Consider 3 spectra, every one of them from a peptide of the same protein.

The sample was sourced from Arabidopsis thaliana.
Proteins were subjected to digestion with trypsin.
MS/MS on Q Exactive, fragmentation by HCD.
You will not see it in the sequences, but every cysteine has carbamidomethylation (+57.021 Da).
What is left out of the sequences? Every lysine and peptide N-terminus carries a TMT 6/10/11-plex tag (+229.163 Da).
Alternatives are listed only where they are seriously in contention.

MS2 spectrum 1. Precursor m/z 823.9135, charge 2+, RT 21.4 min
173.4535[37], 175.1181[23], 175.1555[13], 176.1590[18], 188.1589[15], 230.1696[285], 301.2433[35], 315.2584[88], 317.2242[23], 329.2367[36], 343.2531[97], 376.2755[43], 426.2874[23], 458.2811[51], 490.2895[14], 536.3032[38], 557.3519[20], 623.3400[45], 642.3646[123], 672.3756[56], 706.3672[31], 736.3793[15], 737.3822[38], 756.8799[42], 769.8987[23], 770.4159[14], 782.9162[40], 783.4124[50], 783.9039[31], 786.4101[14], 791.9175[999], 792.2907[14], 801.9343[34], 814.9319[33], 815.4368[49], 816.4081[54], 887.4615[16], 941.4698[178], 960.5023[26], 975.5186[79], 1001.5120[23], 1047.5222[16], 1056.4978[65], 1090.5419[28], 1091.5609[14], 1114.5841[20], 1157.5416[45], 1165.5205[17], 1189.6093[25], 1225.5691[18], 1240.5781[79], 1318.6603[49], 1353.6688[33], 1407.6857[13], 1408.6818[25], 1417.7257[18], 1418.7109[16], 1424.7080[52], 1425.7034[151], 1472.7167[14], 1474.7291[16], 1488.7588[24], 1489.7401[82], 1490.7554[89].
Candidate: LM(ox)TDGFNSCK
Estimated confidence: very strong
What each peak is: 376.2755 is y1 | 536.3032 is y2 | 623.3400 is y3 | 737.3822 is y4 | 941.4698 is y6 | 1056.4978 is y7 | 1157.5416 is y8 | 343.2531 is b1 | 490.2895 is b2 | 706.3672 is b4 | 1240.5781 is y9-CH4SO | 642.3646 is b4-CH4SO | 960.5023 is b7-CH4SO | 315.2584 is a1 | 791.9175 is parent-CH4SO 2+ | 230.1696 is intact tag

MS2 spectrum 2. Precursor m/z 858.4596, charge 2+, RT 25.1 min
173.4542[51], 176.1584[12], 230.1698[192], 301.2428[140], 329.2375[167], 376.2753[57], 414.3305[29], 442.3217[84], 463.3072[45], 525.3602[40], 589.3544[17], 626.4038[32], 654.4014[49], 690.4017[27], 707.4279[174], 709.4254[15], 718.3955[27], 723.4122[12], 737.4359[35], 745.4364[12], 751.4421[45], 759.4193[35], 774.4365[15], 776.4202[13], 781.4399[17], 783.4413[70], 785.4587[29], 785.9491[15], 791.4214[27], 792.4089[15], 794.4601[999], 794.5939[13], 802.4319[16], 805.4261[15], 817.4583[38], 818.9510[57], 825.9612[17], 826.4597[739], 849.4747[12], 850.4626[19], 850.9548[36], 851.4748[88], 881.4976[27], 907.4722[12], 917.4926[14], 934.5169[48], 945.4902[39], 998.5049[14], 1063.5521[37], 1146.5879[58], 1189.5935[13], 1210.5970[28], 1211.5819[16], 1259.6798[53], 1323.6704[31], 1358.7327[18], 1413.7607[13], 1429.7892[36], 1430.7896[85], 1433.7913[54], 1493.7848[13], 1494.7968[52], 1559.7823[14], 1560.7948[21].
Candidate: VLM(ox)EM(ox)GSPFSK
Estimated confidence: very strong
What each peak is: 376.2753 is y1 | 463.3072 is y2 | 707.4279 is y4 | 794.4601 is y5 | 851.4748 is y6 | 998.5049 is y7 | 329.2375 is b1 | 442.3217 is b2 | 589.3544 is b3 | 718.3955 is b4 | 690.4017 is y4-NH3 | 934.5169 is y7-CH4SO | 1063.5521 is y8-CH4SO | 1210.5970 is y9-CH4SO | 1323.6704 is y10-CH4SO | 525.3602 is b3-CH4SO | 654.4014 is b4-CH4SO | 945.4902 is b7-CH4SO | 301.2428 is a1 | 414.3305 is a2 | 826.4597 is parent-CH4SO 2+ | 230.1698 is intact tag

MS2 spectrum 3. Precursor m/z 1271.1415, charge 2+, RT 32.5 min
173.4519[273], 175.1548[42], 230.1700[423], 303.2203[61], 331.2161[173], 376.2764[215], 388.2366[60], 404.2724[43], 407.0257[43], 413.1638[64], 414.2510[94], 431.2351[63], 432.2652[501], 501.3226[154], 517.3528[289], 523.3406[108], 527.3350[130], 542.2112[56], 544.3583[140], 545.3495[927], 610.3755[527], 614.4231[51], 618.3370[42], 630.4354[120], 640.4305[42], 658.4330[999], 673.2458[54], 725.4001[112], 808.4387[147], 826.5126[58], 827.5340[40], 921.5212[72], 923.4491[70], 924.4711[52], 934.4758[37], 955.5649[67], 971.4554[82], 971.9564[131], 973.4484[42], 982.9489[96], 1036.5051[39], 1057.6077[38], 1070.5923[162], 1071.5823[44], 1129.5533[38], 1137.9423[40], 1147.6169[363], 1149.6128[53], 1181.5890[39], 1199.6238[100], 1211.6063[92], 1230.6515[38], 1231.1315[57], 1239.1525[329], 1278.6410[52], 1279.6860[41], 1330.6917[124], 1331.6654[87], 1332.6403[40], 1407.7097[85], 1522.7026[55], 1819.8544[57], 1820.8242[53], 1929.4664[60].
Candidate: TTILPAEDEMPEIM(ox)DSFK
Estimated confidence: very strong
What each peak is: 376.2764 is y1 | 523.3406 is y2 | 610.3755 is y3 | 725.4001 is y4 | 1211.6063 is y8 | 331.2161 is b1 | 432.2652 is b2 | 545.3495 is b3 | 658.4330 is b4 | 826.5126 is b6 | 955.5649 is b7 | 1070.5923 is b8 | 1199.6238 is b9 | 1330.6917 is b10 | 808.4387 is y5-CH4SO | 921.5212 is y6-CH4SO | 1147.6169 is y8-CH4SO | 1407.7097 is y10-CH4SO | 1819.8544 is y14-CH4SO | 414.2510 is b2-H2O | 527.3350 is b3-H2O | 640.4305 is b4-H2O | 303.2203 is a1 | 404.2724 is a2 | 517.3528 is a3 | 630.4354 is a4 | 1239.1525 is parent-CH4SO 2+ | 413.1638 is int PAED | 542.2112 is int PAEDE | 673.2458 is int PAEDEM | 230.1700 is intact tag

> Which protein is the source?
Glutamate--glyoxylate aminotransferase 1 (GGAT1, Q9LR30).

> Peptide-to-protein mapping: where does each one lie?
VLMEMGSPFSK (269-279), LMTDGFNSCK (369-378), TTILPAEDEMPEIMDSFK (445-462).

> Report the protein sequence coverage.
39 of 481 amino acid residues (8%).